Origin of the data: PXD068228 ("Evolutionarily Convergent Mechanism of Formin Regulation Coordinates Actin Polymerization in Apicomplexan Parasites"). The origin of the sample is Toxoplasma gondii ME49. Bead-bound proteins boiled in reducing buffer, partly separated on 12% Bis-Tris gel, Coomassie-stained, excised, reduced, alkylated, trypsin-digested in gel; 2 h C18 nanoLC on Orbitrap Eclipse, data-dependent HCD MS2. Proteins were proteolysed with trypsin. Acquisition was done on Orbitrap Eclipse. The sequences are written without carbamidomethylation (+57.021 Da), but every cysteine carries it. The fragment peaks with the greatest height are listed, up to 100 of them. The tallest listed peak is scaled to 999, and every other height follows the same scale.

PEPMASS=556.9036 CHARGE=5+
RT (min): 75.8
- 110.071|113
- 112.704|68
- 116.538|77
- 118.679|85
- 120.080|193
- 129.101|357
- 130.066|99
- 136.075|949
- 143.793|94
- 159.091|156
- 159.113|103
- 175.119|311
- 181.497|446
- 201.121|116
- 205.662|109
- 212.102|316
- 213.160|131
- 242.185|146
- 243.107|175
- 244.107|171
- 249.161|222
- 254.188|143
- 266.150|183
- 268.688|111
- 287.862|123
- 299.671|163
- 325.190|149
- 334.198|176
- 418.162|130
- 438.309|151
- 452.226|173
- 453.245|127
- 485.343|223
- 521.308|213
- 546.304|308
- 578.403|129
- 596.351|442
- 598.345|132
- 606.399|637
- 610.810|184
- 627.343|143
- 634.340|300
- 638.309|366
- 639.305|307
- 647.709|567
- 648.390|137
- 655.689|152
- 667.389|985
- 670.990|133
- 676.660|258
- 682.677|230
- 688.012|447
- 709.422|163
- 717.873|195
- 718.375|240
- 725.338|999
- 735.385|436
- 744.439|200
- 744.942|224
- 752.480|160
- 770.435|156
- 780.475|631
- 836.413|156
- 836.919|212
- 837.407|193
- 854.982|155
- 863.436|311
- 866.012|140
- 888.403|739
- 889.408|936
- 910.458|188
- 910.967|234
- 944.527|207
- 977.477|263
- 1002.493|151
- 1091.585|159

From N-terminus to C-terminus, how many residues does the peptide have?
Its length is 24 residues.

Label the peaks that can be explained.
- 110.071: imm. H
- 120.080: imm. F
- 175.119: y1
- 242.185: b2
- 266.150: int. PPA
- 438.309: b4
- 453.245: int. THTL
- 578.403: a6
- 596.351: b11-H2O++
- 606.399: b6
- 610.810: y10++
- 634.340: y5
- 688.012: y17+++
- 717.873: y12++
- 718.375: y12++ iso1
- 735.385: y6
- 836.919: y14++
- 863.436: y7
- 910.458: y15++
- 910.967: y15++ iso1
- 977.477: y8

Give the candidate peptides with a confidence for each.
* LKVPPAINQFTHTLDKNQTSQLMR, probability 99%
Probably mixed in: ARPSLAALYSWNYR (3+), giving y3 452.226, y4 638.309, b7 667.389, y5 725.338, b8 780.475, y6 888.403